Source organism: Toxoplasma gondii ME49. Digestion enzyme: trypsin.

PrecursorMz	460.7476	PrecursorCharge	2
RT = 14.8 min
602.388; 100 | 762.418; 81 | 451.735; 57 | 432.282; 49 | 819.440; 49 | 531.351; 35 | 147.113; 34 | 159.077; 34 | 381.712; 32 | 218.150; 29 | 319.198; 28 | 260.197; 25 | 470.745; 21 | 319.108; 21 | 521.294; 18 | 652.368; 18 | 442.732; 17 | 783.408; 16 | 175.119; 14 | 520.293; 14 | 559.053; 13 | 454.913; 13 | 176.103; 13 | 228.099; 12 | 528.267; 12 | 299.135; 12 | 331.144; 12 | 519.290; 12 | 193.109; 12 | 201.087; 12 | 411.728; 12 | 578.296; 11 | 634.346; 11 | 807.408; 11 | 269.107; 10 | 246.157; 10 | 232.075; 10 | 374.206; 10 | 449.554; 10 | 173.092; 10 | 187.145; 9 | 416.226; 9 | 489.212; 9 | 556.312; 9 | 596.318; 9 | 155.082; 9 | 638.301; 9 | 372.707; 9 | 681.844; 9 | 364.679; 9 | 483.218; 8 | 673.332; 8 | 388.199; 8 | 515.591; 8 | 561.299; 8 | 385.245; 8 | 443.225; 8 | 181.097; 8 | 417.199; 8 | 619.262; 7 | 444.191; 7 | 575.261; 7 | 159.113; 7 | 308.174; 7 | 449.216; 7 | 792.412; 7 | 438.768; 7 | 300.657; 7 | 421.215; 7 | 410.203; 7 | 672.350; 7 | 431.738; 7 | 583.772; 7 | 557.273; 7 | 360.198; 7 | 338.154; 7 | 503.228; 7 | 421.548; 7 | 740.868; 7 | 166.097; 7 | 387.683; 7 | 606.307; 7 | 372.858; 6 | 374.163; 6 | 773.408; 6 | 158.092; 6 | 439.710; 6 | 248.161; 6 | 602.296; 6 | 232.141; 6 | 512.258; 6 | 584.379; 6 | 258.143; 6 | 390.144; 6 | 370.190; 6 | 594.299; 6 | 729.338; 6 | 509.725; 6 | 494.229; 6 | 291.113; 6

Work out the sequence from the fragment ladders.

Neutral precursor mass: 919.481 Da, from m/z 460.7476 at charge 2+.

y ladder from the C-terminus, baseline water + proton = 19.018:
y1 147.113: +128.095 = K
y2 218.150: +71.037 = A
y3 319.198: +101.048 = T
y4 432.282: +113.084 = L/I
y5 531.351: +99.069 = V
y6 602.388: +71.037 = A
y7 762.418: +160.030 = C(+57.02)
y8 819.440: +57.022 = G
Mass difference, last y ion to MH+: 101.05 = T

b series, reading in from the N-terminus, initial value a proton (1.007):
b2 159.077: +158.070 = possibly A + S, or G + T
b3 319.108: +160.031 = C(+57.02)
b4 390.144: +71.036 = A
b5 489.212: +99.068 = V
b6 602.296: +113.084 = L/I
Subtracting water and the last b ion from MH+: 300.18 = a stretch that the mass alone does not identify

The peptide in the match is TGC[+57.0215]AVLTAK, at 919.480 Da by calculation. The ladders do not distinguish L from I.

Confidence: 99%
Ions assigned:
147.11,y1
155.08,internal TA-H2O
159.08,b2
173.09,internal TA
218.15,y2
232.08,internal C[+57.0215]A
291.11,a3
319.11,b3
319.20,y3
331.14,internal C[+57.0215]AV
372.71,y7-H2O 2+
381.71,y7 2+
385.25,internal AVLT
390.14,b4
432.28,y4
489.21,b5
531.35,y5
584.38,y6-H2O
602.30,b6
602.39,y6
762.42,y7
819.44,y8